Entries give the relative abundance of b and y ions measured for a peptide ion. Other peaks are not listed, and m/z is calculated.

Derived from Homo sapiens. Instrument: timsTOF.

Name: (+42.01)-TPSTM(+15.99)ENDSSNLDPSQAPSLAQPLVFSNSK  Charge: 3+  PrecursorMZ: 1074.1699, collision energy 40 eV
348.188 33 y3
435.220 57 y4
582.288 54 y5
681.357 46 y6
694.383 100 y13 2+
729.901 43 y14 2+
793.930 60 y15 2+
794.441 66 y7
885.973 50 y17 2+
891.493 44 y8
1019.552 18 y9
1090.589 24 y10
1203.673 31 y11
1387.758 39 y13
1458.795 7 y14

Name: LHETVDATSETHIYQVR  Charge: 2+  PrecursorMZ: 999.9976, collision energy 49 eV
481.241 97 b4
565.309 78 y4
580.309 56 b5
678.393 49 y5
695.336 43 b6
766.373 63 b7
815.452 47 y6
867.421 100 b8
1083.495 49 b10
1184.543 32 b11
1233.622 60 y10
1304.659 67 y11
1419.686 33 y12
1518.755 23 y13

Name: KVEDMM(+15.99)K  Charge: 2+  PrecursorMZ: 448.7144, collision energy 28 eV
294.148 85 y2
425.189 100 y3
472.240 94 b4
540.216 72 y4
603.281 55 b5
669.258 84 y5
750.316 87 b6
768.327 80 y6

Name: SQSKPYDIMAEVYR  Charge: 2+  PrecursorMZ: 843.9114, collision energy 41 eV
338.182 36 y2
431.225 65 b4
437.251 58 y3
637.330 100 y5
768.371 51 y6
806.368 58 b7
881.455 81 y7
919.452 8 b8
996.482 88 y8
1121.530 50 b10
1159.545 73 y9
1256.598 36 y10
1384.693 17 y11

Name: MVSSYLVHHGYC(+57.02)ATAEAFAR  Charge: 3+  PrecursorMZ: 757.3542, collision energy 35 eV
231.116 49 b2
318.148 83 b3
393.224 76 y3
405.180 52 b4
464.262 6 y4
498.732 51 y9 2+
527.761 7 b9 2+
556.271 12 b10 2+
593.304 30 y5
664.341 37 y6
677.304 57 y12 2+
681.328 76 b6
717.818 58 b12 2+
745.833 44 y13 2+
753.337 22 b13 2+
765.389 32 y7
780.396 28 b7
795.368 50 y14 2+
836.426 51 y8
839.379 48 b15 2+
851.910 68 y15 2+
933.441 56 y16 2+
939.419 52 b17 2+
976.957 47 y17 2+
996.457 28 y9
1012.953 43 b18 2+
1020.473 100 y18 2+
1048.472 20 b19 2+
1070.007 37 y19 2+
1159.520 7 y10
1216.542 28 y11
1274.599 42 b11
1353.600 35 y12